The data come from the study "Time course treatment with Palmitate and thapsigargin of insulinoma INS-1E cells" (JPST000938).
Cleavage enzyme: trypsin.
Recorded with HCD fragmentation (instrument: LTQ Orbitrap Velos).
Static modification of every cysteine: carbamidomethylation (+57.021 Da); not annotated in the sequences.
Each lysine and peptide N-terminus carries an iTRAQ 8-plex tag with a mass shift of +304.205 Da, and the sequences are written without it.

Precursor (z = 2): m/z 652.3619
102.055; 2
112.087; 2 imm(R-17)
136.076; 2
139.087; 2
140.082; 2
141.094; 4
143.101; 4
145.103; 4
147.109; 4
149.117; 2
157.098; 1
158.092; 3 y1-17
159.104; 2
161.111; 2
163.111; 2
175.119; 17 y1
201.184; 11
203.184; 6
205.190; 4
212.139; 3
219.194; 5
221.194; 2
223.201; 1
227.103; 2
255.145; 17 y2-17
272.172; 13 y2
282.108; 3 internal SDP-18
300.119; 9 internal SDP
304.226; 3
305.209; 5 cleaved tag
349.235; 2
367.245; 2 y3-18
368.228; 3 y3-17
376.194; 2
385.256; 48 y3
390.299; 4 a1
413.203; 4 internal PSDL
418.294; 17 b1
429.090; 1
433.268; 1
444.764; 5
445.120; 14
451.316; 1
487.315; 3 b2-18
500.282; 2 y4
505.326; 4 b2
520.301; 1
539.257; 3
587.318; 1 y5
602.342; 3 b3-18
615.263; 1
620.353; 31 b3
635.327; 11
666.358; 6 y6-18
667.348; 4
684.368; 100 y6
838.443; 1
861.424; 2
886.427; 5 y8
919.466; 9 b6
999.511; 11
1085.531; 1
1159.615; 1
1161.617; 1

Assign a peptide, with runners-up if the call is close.
LSDPSDLPR
Posterior probability: 99%

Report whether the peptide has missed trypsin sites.
No.

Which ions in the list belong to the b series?
b1, b2, b3 and b6.